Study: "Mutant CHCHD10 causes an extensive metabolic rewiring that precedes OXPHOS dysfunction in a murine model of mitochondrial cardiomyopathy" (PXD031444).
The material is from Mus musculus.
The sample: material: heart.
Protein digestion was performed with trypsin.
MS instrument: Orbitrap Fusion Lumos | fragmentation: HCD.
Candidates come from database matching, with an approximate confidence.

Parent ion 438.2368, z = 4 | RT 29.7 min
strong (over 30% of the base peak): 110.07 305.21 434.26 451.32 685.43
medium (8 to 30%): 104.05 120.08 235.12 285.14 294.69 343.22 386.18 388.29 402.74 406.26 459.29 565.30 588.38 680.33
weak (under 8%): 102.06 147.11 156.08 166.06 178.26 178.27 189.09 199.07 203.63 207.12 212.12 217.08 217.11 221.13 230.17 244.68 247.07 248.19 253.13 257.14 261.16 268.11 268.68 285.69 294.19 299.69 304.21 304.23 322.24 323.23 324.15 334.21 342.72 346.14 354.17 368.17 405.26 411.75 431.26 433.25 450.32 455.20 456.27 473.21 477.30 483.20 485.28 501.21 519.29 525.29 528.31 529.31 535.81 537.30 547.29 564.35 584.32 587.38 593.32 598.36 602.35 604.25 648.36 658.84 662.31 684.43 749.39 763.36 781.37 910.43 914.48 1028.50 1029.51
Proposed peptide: [TMTpro]-EMDTFHPHK[TMTpro]
Confidence: almost certain, 99%
Modified residues: a TMTpro tag on the N-terminus and a TMTpro tag on K9; Explained intensity: 77%; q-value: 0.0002; Organism: Mus musculus; Precursor neutral mass: 1748.918 Da; Residues whose order the peaks leave open: none
Peak identities: imm(E) (102.06); imm(M) (104.05); imm(H) (110.07); imm(F) (120.08); internal DT-CO (189.09); internal DT-H2O (199.07); internal HP-CO (207.12); internal DT (217.08); internal HP (235.12); internal MD (247.07); internal FH-CO (257.14); internal FH (285.14); y2++ (294.69); whole tag (305.21); y3++ (343.22); internal TFH-H2O (368.17); internal TFH (386.18); a1 (406.26); y4++ (411.75); b1 (434.26); y1 (451.32); y5++ (485.28); internal DTFH (501.21); y6++ (535.81); a2 (537.30); b2-H2O (547.29); b2 (565.30); y7-H2O++ (584.32); y2 (588.38); y7++ (593.32); y8++ (658.84); b3-H2O (662.31); b3 (680.33); y3 (685.43); b4-H2O (763.36); b4 (781.37); b5-H2O (910.43)